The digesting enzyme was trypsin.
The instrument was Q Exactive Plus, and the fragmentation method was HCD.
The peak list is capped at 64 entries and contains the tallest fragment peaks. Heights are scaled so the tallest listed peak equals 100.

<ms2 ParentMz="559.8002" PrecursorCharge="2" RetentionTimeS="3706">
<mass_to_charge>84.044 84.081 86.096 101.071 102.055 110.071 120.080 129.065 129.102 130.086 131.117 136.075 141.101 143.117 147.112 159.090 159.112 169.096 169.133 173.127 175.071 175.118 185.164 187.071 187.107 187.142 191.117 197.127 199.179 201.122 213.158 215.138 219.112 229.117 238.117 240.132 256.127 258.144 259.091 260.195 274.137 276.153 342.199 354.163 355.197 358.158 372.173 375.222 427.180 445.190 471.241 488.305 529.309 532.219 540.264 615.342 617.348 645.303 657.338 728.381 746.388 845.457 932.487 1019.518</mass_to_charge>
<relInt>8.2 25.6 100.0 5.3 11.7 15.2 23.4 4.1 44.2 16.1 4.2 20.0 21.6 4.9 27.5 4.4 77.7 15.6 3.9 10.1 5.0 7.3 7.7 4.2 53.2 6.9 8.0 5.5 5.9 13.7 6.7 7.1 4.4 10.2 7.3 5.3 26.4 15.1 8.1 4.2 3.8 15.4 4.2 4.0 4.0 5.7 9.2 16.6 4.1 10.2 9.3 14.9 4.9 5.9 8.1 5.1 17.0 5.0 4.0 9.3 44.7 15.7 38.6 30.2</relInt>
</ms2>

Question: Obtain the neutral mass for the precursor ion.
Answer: That works out to 1117.586 Da: (m/z − 1.00728) × 2.

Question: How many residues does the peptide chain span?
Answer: 10 residues long.

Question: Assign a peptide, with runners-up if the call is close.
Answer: VSSVEELVEK
Probability: 99%
Other contenders: nothing close

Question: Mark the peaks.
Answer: {"84.044": "imm E-H2O", "84.081": "imm K-NH3", "86.096": "imm L/I", "102.055": "imm E", "129.102": "y(1)-H2O", "130.086": "y(1)-NH3", "147.112": "y(1)", "159.112": "a(2)", "169.096": "b(2)-H2O", "175.071": "internal-SS", "185.164": "internal-LV-CO", "187.107": "b(2)", "201.122": "internal-VE-CO", "213.158": "internal-LV", "229.117": "internal-VE", "256.127": "b(3)-H2O", "258.144": "y(2)-H2O", "259.091": "internal-EE", "274.137": "b(3)", "276.153": "y(2)", "342.199": "internal-ELV", "354.163": "internal-EEL-H2O", "355.197": "b(4)-H2O", "358.158": "internal-VEE", "372.173": "internal-EEL", "375.222": "y(3)", "445.190": "internal-SVEE", "471.241": "internal-VEEL", "488.305": "y(4)", "617.348": "y(5)", "728.381": "y(6)-H2O", "746.388": "y(6)", "845.457": "y(7)", "932.487": "y(8)", "1019.518": "y(9)"}